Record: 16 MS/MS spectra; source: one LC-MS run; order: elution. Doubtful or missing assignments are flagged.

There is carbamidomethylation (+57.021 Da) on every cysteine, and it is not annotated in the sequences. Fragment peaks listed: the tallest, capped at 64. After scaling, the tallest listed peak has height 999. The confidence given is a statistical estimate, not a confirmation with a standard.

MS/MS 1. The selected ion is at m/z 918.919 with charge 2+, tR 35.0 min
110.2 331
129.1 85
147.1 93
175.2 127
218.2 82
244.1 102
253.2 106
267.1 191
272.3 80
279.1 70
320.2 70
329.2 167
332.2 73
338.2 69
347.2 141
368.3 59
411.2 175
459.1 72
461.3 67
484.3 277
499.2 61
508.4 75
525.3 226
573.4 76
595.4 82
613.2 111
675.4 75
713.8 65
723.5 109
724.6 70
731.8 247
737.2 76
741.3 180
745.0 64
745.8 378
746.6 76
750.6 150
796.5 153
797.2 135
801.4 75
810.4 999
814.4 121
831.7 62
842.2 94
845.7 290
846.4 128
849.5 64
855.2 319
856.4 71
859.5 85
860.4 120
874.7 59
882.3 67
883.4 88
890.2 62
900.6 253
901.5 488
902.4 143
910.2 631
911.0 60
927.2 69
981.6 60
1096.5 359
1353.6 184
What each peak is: 147.1 y1+ +K, 218.2 y2+ +A, 347.2 y3+ +E, 484.3 y4+ +H, 613.2 y5+ +E, 741.3 y6+ +Q, 713.8 y12++, 849.5 y14++ +RD, 411.2 b3+ +(+26.02)-LRD, 525.3 b4+ +N, 750.6 b6+ +PQ, 981.6 b8+ +CA, 1096.5 b9+ +D, 1353.6 b11+ +QE, 745.8 b12++ +H, 810.4 b13++ +E, 129.1 y1-H2O+, 329.2 y3-H2O+, 508.4 b4-NH3+, 910.2 precursor-H2O++, 110.2 immonium H
Proposed sequence: (+26.02)-LRDNPQCADQEHEAK
Confidence: 0.85
Modified residues: an acetaldehyde adduct on the N-terminus | Theoretical neutral mass: 1835.8221 Da | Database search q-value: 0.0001 | Order not shown by the fragments: R2-D3, P5-Q6, C7-A8

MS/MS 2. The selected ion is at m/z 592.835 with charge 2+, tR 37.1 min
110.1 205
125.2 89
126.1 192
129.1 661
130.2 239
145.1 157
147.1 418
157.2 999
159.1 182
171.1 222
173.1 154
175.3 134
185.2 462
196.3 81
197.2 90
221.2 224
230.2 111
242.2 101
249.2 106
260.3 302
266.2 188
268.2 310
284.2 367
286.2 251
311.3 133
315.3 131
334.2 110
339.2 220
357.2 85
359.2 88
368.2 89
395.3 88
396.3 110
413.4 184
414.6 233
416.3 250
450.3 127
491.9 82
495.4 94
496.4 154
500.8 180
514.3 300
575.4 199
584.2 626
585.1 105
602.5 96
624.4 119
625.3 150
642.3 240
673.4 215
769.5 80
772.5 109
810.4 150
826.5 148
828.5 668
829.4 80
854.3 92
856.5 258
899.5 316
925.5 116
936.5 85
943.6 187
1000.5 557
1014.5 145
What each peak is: 147.1 y1+ +K, 260.3 y2+ +I, 359.2 y3+ +V, 416.3 y4+ +G, 602.5 y6+ +AD, 673.4 y7+ +A, 772.5 y8+ +V, 943.6 y10+ +GN, 1014.5 y11+ +A, 171.1 b1+ +(+42.01)-K, 242.2 b2+ +A, 413.4 b4+ +GN, 769.5 b8+, 826.5 b9+ +G, 925.5 b10+ +V, 129.1 y1-H2O+, 514.3 y5-NH3+, 395.3 b4-H2O+, 396.3 b4-NH3+, 584.2 precursor-H2O++
Proposed sequence: (+42.01)-KAGNVAADGVIK
Confidence: 0.90
Modified residues: acetylation on the N-terminus | Theoretical neutral mass: 1183.6561 Da | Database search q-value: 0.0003 | Order not shown by the fragments: G3-N4, A7-D8

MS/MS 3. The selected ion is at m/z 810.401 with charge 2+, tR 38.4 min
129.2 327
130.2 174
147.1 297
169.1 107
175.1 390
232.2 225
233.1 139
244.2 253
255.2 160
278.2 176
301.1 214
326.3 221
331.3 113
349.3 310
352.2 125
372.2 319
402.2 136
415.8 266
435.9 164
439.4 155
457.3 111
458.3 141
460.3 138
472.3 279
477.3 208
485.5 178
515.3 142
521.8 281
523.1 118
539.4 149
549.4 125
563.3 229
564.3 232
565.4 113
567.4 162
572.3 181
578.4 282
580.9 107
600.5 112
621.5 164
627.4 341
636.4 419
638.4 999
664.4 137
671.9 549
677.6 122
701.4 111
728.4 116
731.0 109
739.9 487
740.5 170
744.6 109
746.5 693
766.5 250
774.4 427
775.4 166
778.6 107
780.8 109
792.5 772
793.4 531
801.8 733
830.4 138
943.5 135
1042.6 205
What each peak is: none
Proposed sequence: unidentified

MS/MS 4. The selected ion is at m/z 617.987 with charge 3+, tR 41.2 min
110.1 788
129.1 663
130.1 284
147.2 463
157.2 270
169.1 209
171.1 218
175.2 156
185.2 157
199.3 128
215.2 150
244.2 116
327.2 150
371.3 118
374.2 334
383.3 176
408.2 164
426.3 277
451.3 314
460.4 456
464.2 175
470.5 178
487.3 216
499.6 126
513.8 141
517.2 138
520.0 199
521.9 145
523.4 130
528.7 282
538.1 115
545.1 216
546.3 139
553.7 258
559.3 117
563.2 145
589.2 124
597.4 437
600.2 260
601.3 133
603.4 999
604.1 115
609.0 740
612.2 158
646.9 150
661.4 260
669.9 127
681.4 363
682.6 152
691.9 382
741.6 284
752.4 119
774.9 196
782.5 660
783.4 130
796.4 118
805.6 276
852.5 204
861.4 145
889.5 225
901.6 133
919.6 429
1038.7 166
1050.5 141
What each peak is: 147.2 y1+ +K, 374.2 y4+ +GGI, 487.3 y5+ +I, 244.2 y5++, 681.4 y7+ +GH, 782.5 y8+ +T, 919.6 y9+ +H, 460.4 y9++, 691.9 y12++ +YYH, 741.6 y13++ +V, 805.6 y14++ +K, 371.3 b3+ +(+26.02)-TDK, 796.4 b6+ +VYY, 129.1 y1-H2O+, 901.6 y9-H2O+, 451.3 y9-H2O++, 215.2 a2+, 612.2 precursor-H2O+++, 110.1 immonium H, 682.6 y7+ iso1, 783.4 y8+ iso1
Proposed sequence: (+26.02)-TDKVYYHHTGHIGGIK
Confidence: 0.80

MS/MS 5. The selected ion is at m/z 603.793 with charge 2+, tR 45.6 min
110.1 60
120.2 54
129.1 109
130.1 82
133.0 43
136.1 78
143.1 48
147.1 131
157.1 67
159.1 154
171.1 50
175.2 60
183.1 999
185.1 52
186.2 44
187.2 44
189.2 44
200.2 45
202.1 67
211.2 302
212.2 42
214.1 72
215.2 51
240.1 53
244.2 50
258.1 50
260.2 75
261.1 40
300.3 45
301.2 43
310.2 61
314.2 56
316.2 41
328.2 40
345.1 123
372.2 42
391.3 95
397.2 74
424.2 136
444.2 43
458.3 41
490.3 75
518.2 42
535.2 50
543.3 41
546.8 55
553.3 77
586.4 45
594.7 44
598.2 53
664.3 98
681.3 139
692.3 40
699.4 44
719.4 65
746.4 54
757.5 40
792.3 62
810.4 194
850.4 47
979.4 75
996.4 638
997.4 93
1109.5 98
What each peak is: 147.1 y1+ +K, 310.2 y2+ +Y, 424.2 y3+ +N, 553.3 y4+ +E, 681.3 y5+ +Q, 810.4 y6+ +E, 996.4 y7+ +W, 1109.5 y8+ +I, 211.2 b2+ +PI, 397.2 b3+ +W, 129.1 y1-H2O+, 535.2 y4-H2O+, 664.3 y5-NH3+, 792.3 y6-H2O+, 979.4 y7-NH3+, 183.1 a2+, 136.1 immonium Y, 159.1 immonium W, 997.4 y7+ iso1
Proposed sequence: PIWEQENYK
Confidence: 0.99
Modified residues: none | Theoretical neutral mass: 1205.5717 Da | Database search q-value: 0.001 | Protein: Putative major capsid protein (SPN3US_0075, G5DEG8) | Location: 455-463 | Order not shown by the fragments: none

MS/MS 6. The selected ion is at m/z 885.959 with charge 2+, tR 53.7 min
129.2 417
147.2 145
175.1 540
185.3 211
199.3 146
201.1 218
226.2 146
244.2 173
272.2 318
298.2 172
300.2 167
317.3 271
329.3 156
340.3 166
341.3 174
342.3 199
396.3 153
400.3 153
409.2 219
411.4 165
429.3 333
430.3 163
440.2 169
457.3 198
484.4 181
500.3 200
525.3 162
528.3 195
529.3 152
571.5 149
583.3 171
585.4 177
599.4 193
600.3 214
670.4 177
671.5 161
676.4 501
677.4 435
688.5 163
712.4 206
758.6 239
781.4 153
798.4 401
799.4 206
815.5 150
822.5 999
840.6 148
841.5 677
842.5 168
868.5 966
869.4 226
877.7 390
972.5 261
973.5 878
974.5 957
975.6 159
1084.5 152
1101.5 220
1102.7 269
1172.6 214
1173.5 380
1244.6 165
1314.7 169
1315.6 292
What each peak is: 175.1 y1+ +R, 409.2 y3+ +FS, 676.4 y6+ +PGL, 973.5 y9+ +PAQ(+0.98), 1101.5 y10+ +Q, 1172.6 y11+ +A, 1314.7 y13+ +AA, 244.2 b2+ +KD, 457.3 b4+ +NV, 528.3 b5+ +A, 599.4 b6+ +A, 670.4 b7+ +A, 798.4 b8+ +Q, 1084.5 y10-NH3+, 226.2 b2-H2O+, 340.3 b3-H2O+, 440.2 b4-NH3+, 781.4 b8-NH3+, 500.3 a5+, 799.4 b8+ iso1
Proposed sequence: KDNVAAAQPAQ(+0.98)PGLFSR
Confidence: 0.70
Alternatives: KDNVAAAQ(+0.98)PAQPGLFSR (0.20)
Same sequence; the site is what is uncertain.

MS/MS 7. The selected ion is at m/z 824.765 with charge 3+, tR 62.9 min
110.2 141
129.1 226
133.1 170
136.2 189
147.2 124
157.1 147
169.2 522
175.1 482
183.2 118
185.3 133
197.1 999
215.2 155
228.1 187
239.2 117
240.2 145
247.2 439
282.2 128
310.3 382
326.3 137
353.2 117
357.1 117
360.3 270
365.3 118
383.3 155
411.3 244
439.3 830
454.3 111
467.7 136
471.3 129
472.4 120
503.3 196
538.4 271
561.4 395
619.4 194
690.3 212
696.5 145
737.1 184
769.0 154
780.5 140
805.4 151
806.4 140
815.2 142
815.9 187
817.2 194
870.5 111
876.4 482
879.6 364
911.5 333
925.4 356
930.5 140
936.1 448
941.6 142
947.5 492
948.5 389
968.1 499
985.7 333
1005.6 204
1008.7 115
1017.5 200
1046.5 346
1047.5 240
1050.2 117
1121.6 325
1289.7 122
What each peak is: 175.1 y1+ +R, 383.3 y3+ +AH, 619.4 y5+ +HV, 1005.6 y9+, 503.3 y9++, 769.0 y13++, 876.4 y15++ +VD, 911.5 y16++ +A, 968.1 y17++ +I, 1017.5 y18++ +V, 197.1 b2+ +(+26.02)-LG, 439.3 b4+ +IE, 538.4 b5+ +V, 326.3 b6++ +I, 365.3 y3-H2O+, 1008.7 y18-H2O++, 169.2 a2+, 282.2 a3+, 310.3 b3+ or y5++, 411.3 a4+ or b8++, 110.2 immonium H, 136.2 immonium Y
Proposed sequence: (+26.02)-LGIEVIAVDRYPDAPAM(+15.99)HVAHR
Confidence: 0.85
Modified residues: an acetaldehyde adduct on the N-terminus and oxidation on M17 | Theoretical neutral mass: 2471.2743 Da | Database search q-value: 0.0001 | Order not shown by the fragments: L1-G2, I3-E4, V8-D9, R10-D13, A14-M17, H18-V19, A20-H21

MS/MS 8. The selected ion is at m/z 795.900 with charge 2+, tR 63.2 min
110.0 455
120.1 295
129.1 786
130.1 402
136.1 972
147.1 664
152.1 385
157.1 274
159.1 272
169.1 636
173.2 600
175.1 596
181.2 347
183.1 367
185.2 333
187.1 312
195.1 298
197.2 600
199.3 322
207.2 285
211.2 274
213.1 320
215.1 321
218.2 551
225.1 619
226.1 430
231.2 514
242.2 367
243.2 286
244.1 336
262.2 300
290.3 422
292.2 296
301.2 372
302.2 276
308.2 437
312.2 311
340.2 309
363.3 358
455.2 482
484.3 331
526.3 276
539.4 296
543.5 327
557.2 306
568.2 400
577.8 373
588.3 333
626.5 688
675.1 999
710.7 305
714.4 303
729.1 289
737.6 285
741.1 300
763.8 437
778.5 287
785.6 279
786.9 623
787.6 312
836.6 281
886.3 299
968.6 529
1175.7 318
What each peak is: 147.1 y1+ +K, 218.2 y2+ +A, 737.6 y6+, 308.2 b2+ +(+42.01)-HQ, 455.2 b3+ +F, 526.3 b4+ +A, 968.6 b8+, 836.6 b7-H2O+, 152.1 a1+, 786.9 precursor-H2O++, 110.0 immonium H, 120.1 immonium F, 136.1 immonium Y
Proposed sequence: (+42.01)-HQFAQSLNYEIAK
Confidence: 0.65

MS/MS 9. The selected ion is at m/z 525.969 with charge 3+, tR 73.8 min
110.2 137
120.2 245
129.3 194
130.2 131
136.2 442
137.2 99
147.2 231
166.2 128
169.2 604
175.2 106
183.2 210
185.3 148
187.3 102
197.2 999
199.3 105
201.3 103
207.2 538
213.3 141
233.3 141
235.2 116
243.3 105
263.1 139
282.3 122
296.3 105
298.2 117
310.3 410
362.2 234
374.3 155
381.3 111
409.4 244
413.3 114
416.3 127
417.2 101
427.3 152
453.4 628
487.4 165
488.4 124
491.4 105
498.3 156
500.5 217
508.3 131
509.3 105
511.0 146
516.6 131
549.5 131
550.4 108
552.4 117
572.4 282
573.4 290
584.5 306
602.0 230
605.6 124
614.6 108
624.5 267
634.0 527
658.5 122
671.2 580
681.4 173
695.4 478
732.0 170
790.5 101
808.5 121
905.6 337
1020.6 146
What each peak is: 147.2 y1+ +K, 374.3 y3+ +NI, 487.4 y4+ +I, 624.5 y5+ +H, 695.4 y6+ +A, 808.5 y7+ +I, 905.6 y8+ +P, 453.4 y8++, 1020.6 y9+ +D, 511.0 y9++, 584.5 y10++ +M(+15.99), 634.0 y11++ +V, 197.2 b2+ +(+26.02)-LG, 310.3 b3+ +I, 409.4 b4+ +V, 602.0 b11++, 243.3 y2-NH3+, 169.2 a2+, 282.3 a3+, 381.3 a4+, 110.2 immonium H
Proposed sequence: (+26.02)-LGIVM(+15.99)DPIAHINIK
Confidence: 0.85
Modified residues: an acetaldehyde adduct on the N-terminus and oxidation on M5 | Theoretical neutral mass: 1574.8854 Da | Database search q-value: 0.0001 | Order not shown by the fragments: L1-G2, N12-I13

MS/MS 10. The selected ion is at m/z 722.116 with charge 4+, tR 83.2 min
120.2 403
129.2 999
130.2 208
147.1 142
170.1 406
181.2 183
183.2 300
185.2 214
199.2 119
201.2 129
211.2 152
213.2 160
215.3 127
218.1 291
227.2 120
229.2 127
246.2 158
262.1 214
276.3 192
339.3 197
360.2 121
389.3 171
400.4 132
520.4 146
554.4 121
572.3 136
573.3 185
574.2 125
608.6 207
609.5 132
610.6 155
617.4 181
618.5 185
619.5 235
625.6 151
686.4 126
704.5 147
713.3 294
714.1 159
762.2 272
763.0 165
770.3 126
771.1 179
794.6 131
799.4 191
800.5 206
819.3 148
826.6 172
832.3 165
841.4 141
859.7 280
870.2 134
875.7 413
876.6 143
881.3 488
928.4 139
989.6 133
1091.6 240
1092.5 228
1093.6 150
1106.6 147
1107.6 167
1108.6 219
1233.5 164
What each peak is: 147.1 y1+ +K, 218.1 y2+ +A, 389.3 y4+ +NG, 1107.6 y10+, 554.4 y10++, 770.3 y14++, 826.6 y15++ +L, 246.2 b2+ +NM, 1233.5 b10+, 713.3 b18+++, 129.2 y1-H2O+, 201.2 y2-NH3+, 617.4 b10++ or y6-H2O+, 120.2 immonium F
Proposed sequence: NMFIRPTDEELVGFKPDFIVM(+15.99)NGAK selected as M+1
Confidence: 0.80
Alternatives: NM(+15.99)FIRPTDEELVGFKPDFIVMNGAK selected as M+1 (0.10)
Same sequence; the site is what is uncertain.

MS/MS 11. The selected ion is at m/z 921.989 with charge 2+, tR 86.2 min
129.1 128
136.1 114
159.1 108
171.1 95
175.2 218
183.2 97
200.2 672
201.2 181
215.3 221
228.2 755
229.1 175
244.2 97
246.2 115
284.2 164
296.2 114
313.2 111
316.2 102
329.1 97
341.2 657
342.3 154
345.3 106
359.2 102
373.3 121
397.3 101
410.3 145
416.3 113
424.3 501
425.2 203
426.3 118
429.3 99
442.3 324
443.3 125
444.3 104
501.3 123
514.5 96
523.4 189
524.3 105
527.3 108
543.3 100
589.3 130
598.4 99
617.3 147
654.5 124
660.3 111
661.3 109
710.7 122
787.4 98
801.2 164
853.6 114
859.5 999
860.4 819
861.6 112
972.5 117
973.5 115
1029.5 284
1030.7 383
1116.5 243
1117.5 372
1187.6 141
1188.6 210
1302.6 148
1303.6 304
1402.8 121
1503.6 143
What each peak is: 175.2 y1+ +R, 345.3 y3+ +GL, 416.3 y4+ +A, 859.5 y7+ +PQW(+31.99), 972.5 y8+ +L, 1029.5 y9+ +G, 1116.5 y10+ +S, 1187.6 y11+ +A, 1302.6 y12+ +D, 228.2 b2+ +NL, 341.2 b3+ +L, 442.3 b4+ +T, 617.3 y5-NH3+, 424.3 b4-H2O+, 523.4 b5-H2O+, 200.2 a2+, 313.2 a3+, 443.3 b4+ iso1
Proposed sequence: NLLTVDASGLPQW(+31.99)AGLR
Confidence: 0.90
Modified residues: dioxidation on W13 | Theoretical neutral mass: 1841.9636 Da | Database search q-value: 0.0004 | Protein: Virion structural protein (SPN3US_0144, G5DEN7) | Location: 200-216 | Order not shown by the fragments: N1-L2, P11-W13, G15-L16

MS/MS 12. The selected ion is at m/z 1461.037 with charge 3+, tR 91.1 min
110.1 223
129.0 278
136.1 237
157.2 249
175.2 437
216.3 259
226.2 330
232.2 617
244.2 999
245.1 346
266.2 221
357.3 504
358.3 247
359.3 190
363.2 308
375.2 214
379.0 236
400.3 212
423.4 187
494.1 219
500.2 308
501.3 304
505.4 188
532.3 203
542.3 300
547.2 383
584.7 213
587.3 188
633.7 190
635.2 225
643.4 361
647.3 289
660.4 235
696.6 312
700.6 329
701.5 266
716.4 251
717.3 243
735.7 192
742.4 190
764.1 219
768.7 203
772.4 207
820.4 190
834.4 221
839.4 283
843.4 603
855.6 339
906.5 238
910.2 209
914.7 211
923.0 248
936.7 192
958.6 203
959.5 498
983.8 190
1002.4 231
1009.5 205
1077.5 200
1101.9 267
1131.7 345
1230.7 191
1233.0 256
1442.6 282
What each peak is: 244.2 y2+ +PK, 357.3 y3+ +L, 542.3 y5+ +GQ, 643.4 y6+ +T, 1077.5 y10+, 910.2 y16++, 400.3 b4+, 547.2 b5+ +F, 906.5 b8+ +MLD, 936.7 b16++, 1233.0 b21++, 129.0 y1-H2O+, 226.2 y2-H2O+, 959.5 y9-NH3+, 660.4 b6-H2O+, 157.2 a2+, 958.6 y17++ or y9-H2O+, 1101.9 b19++ or b28+++, 110.1 immonium H, 136.1 immonium Y
Proposed sequence: ALSQFMLDLHTEQHGYSEN(+0.98)YVPYLVNHDTLYGTGQLPK selected as M+1
Confidence: 0.50
Alternatives: ALSQFMLDLHTEQ(+0.98)HGYSENYVPYLVNHDTLYGTGQLPK selected as M+1 (0.25); ALSQFMLDLHTEQHGYSENYVPYLVN(+0.98)HDTLYGTGQLPK selected as M+1 (0.10)

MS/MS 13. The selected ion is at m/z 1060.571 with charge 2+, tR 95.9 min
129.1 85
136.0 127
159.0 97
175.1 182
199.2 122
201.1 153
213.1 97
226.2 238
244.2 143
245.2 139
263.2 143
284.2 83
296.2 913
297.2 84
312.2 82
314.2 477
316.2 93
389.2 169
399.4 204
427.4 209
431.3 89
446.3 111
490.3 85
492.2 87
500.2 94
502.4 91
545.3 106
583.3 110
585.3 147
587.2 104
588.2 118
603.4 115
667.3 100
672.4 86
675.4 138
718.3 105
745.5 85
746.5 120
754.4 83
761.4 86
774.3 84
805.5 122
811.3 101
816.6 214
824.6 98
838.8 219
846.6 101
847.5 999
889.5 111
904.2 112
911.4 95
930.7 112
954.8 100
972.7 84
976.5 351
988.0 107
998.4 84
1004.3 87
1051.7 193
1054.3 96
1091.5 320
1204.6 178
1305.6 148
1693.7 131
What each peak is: 175.1 y1+ +R, 588.2 y4+ +WQV, 675.4 y5+ +S, 889.5 y7+ +TL, 976.5 y8+ +S, 1091.5 y9+ +N(+0.98), 1204.6 y10+ +L, 1305.6 y11+ +T, 1693.7 y14+ +PQY, 847.5 y14++, 904.2 y15++ +I, 1004.3 y17++ +SI, 201.1 b2+ +LS, 314.2 b3+ +I, 296.2 b3-H2O+, 399.4 a4+, 1051.7 precursor-H2O++, 136.0 immonium Y, 159.0 immonium W
Proposed sequence: LSIIPQYTLN(+0.98)STLSWQVR
Confidence: 0.99
Modified residues: deamidation on N10 | Theoretical neutral mass: 2119.1314 Da | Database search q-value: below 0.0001 | Order not shown by the fragments: P5-Y7, T12-L13, W15-V17

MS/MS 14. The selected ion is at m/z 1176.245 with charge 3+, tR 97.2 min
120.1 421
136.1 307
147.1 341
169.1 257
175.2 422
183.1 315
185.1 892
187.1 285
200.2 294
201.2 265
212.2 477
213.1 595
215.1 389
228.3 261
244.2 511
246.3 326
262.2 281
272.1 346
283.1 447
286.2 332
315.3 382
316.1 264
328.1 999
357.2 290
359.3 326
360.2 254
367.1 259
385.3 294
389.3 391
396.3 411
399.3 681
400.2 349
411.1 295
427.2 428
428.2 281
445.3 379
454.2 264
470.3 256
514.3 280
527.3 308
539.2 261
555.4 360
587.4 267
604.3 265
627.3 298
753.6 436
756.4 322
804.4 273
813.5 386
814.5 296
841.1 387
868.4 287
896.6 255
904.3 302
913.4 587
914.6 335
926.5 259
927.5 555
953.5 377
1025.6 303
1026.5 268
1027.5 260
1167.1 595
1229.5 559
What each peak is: 175.2 y1+ +R, 262.2 y2+ +S, 359.3 y3+ +P, 604.3 y6+ +GTS, 804.4 y8+ +IS, 1229.5 y12+, 212.2 b2+ +NP, 283.1 b3+ +A, 396.3 b4+ +L, 868.4 b16++, 904.3 b17++ +A, 953.5 b18++ +V, 587.4 y6-NH3+, 120.1 immonium F, 136.1 immonium Y
Proposed sequence: NPALITM(+15.99)FDRPTFSAGAVYIDPDVNISGTSPSR selected as M+1
Confidence: 0.50
Alternatives: NPALITM(+15.99)FDRPTFSAGAVYIDPDVN(+0.98)ISGTSPSR (0.20)
The extra dalton could be deamidation or an isotope peak.

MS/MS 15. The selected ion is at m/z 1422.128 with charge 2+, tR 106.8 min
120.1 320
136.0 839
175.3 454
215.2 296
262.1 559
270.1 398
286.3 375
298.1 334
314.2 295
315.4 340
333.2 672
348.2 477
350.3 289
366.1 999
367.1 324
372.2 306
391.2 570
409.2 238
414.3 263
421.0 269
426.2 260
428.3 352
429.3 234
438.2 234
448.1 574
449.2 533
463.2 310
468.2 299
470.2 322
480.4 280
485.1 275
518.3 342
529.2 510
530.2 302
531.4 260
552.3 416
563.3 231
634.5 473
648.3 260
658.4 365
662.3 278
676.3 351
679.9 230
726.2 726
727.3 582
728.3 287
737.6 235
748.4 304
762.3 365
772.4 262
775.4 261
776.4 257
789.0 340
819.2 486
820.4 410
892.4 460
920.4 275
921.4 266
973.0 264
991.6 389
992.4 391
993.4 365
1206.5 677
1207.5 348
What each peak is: 262.1 y2+ +SR, 333.2 y3+ +A, 448.1 y4+ +D, 634.5 y6+ +SV, 762.3 y7+ +Q, 819.2 y8+ +G, 920.4 y9+ +T, 1206.5 y12+ +SQA, 366.1 b3+ +DSY, 529.2 b4+ +Y, 676.3 b5+ +F, 348.2 b3-H2O+, 658.4 b5-H2O+, 648.3 a5+, 175.3 y1+ or a2+, 991.6 y10+ or b8+, 120.1 immonium F, 136.0 immonium Y, 367.1 b3+ iso1, 1207.5 y12+ iso1
Proposed sequence: DSYYFISDEMAEALSQATGQSVDASR selected as M+2
Confidence: 0.90
Alternatives: DSYYFISDEMAEALSQATGQ(+0.98)SVDASR selected as M+1 (0.10)
The extra dalton could be deamidation or an isotope peak.
Modified residues: none | Theoretical neutral mass: 2840.2447 Da | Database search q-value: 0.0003 | Order not shown by the fragments: D1-Y3, I6-L14, S15-A17, S21-V22, S25-R26

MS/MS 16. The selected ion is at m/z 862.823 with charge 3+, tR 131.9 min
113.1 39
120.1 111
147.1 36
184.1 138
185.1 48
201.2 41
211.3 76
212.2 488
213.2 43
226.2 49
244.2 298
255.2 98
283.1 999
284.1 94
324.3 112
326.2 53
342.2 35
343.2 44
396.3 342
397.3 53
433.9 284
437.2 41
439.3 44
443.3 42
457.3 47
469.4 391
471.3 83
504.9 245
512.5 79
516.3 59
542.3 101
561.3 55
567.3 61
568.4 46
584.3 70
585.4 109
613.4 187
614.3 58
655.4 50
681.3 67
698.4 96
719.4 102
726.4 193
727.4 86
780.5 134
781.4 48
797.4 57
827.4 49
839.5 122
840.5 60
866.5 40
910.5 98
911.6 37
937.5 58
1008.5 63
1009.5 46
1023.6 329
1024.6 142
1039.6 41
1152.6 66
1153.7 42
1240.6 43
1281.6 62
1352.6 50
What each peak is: 147.1 y1+ +K, 244.2 y2+ +P, 343.2 y3+ +V, 457.3 y4+ +N, 585.4 y5+ +Q, 698.4 y6+ +I, 827.4 y7+ +E, 1023.6 y9+ +PV, 512.5 y9++, 1152.6 y10+ +E, 1281.6 y11+ +E, 1352.6 y12+ +A, 212.2 b2+ +(+26.02)-NA, 283.1 b3+ +A, 396.3 b4+ +L, 719.4 b7+ +PIL, 866.5 b8+ +F, 433.9 b8++, 937.5 b9+ +A, 469.4 b9++, 1008.5 b10+ +A, 504.9 b10++, 226.2 y2-H2O+, 326.2 y3-NH3+, 439.3 y4-H2O+, 567.3 y5-H2O+, 681.3 y6-NH3+, 113.1 a1+, 184.1 a2+, 255.2 a3+, 120.1 immonium F, 397.3 b4+ iso1, 1009.5 b10+ iso1, 1024.6 y9+ iso1, 1153.7 y10+ iso1
Proposed sequence: (+26.02)-NAALPILFAALLAEEPVEIQNVPK
Confidence: 0.90
Modified residues: an acetaldehyde adduct on the N-terminus | Theoretical neutral mass: 2585.4469 Da | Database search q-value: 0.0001 | Order not shown by the fragments: N1-A2, P5-L7, P16-V17

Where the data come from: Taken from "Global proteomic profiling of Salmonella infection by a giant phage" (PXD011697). Sample from Salmonella phage SPN3US. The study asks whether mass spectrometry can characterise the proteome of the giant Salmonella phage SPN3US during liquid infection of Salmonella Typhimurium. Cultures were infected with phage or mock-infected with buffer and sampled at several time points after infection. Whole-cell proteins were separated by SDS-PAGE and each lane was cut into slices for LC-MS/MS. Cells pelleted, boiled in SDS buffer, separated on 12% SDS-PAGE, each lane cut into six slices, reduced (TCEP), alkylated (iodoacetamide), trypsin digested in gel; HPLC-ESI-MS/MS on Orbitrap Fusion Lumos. Conditions of this sample: material: cells; medium: M9CA medium with glucose. Protease: trypsin. Instrument used: Orbitrap Fusion Lumos. Fragment tolerance: 0.5 m/z.